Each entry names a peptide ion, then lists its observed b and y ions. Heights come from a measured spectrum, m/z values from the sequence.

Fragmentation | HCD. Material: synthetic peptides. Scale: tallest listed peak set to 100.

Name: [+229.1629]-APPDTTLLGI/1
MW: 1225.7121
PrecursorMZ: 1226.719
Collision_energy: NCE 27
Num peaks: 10
301.207 13 b1
398.260 5 b2
610.340 33 b4
711.387 5 b5
812.435 8 b6
829.467 1 y8
925.519 19 b7
926.519 100 y9
1038.603 28 b8
1095.625 8 b9

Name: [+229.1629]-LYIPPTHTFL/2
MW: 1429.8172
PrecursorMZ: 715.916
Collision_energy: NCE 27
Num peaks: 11
279.170 1 y2
343.254 6 b1
380.218 3 y3
506.318 8 b2
526.311 42 b7^2+
576.834 100 b8^2+
619.402 48 b3
650.369 31 b9^2+
812.430 18 y7
914.555 14 b6
1051.614 3 b7

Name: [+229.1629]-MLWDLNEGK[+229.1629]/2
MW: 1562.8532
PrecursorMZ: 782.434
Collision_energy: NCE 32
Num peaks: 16
361.211 69 b1
376.276 13 y1
433.297 53 y2
474.295 68 b2
562.340 18 y3
660.374 26 b3
676.383 35 y4
775.401 100 b4
789.467 79 y5
888.485 20 b5
904.494 44 y6
1002.528 15 b6
1090.573 50 y7
1131.571 25 b7
1188.592 6 b8
1203.657 36 y8

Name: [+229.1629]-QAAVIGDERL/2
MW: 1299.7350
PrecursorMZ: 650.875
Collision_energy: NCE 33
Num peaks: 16
288.203 12 y2
358.229 21 b1
417.246 100 y3
429.266 13 b2
500.303 20 b3
585.327 12 b9^2+
589.294 4 y5
599.371 33 b4
702.378 3 y6
712.456 17 b5
769.477 5 b6
801.446 3 y7
872.484 7 y8
884.504 68 b7
943.521 14 y9
1013.547 7 b8

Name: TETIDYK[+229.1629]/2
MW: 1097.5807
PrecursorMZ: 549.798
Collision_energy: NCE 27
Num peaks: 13
231.098 46 b2
332.145 36 b3
376.276 33 y1
384.229 2 y4^2+
434.753 11 y5^2+
445.229 3 b4
499.274 1 y6^2+
539.339 48 y2
560.256 6 b5
654.366 100 y3
723.320 1 b6
767.450 25 y4
868.498 33 y5

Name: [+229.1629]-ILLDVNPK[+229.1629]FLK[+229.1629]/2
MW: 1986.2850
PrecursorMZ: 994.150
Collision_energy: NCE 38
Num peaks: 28
343.254 76 b1
376.276 41 y1
456.338 58 b2
489.360 17 y2
545.873 28 y5^2+
569.422 20 b3
602.895 10 y6^2+
636.428 18 y3
652.429 20 y7^2+
676.439 13 b8^2+
684.449 100 b4
709.942 5 y8^2+
749.974 8 b9^2+
766.484 3 y9^2+
783.518 22 b5
806.516 9 b10^2+
823.026 7 y10^2+
897.561 33 b6
993.686 26 y4
1090.739 64 y5
1204.782 22 y6
1303.850 17 y7
1351.871 4 b8
1418.877 16 y8
1498.940 4 b9
1531.961 10 y9
1612.024 3 b10
1645.045 8 y10

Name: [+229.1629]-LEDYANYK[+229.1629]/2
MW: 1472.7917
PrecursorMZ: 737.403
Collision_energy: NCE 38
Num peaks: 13
343.254 17 b1
376.276 100 y1
472.297 16 b2
539.339 17 y2
587.324 61 b3
653.382 18 y3
724.419 15 y4
750.387 14 b4
821.424 17 b5
887.482 27 y5
935.467 16 b6
1002.509 6 y6
1131.552 9 y7

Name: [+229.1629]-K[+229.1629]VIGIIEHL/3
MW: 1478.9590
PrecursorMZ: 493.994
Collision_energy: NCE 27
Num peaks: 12
132.102 1 y1
269.161 16 y2
294.218 1 b1^2+
343.752 2 b2^2+
398.203 2 y3
400.294 3 b3^2+
428.805 2 b4^2+
485.347 16 b5^2+
541.889 21 b6^2+
606.410 100 b7^2+
674.939 6 b8^2+
681.393 1 y6

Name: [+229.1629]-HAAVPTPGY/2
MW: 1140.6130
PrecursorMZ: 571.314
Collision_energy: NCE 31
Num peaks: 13
182.081 3 y1
239.103 4 y2
304.690 4 b4^2+
336.155 88 y3
367.229 8 b1
437.203 2 y4
438.266 10 b2
509.303 42 b3
534.256 5 y5
608.372 100 b4
705.424 4 b5
806.472 47 b6
960.546 1 b8

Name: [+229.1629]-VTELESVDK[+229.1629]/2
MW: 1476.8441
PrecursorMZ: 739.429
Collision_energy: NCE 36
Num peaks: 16
329.239 49 b1
376.276 100 y1
430.286 16 b2
491.303 24 y2
559.329 42 b3
590.371 10 y3
672.413 26 b4
677.403 36 y4
801.456 35 b5
806.446 22 y5
888.488 20 b6
919.530 23 y6
987.556 9 b7
1048.572 11 y7
1102.583 46 b8
1149.620 46 y8

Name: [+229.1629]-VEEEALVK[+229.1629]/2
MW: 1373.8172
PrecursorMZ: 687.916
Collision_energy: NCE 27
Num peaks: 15
329.239 49 b1
330.236 10 y4^2+
376.276 100 y1
458.281 48 b2
475.344 39 y2
587.324 34 b3
588.428 25 y3
659.465 33 y4
716.366 49 b4
787.404 29 b5
788.508 29 y5
900.488 45 b6
917.551 21 y6
999.556 42 b7
1046.593 45 y7

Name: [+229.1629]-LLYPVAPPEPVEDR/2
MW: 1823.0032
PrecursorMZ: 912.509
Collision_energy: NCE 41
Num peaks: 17
175.119 37 y1
290.146 21 y2
343.254 100 b1
456.338 90 b2
469.733 2 y8^2+
615.310 48 y5
619.402 54 b3
716.454 5 b4
815.523 15 b5
841.405 8 y7
886.560 10 b6
938.458 30 y8
1009.495 12 y9
1108.563 5 y10
1205.616 50 y11
1368.679 12 y12
1481.763 9 y13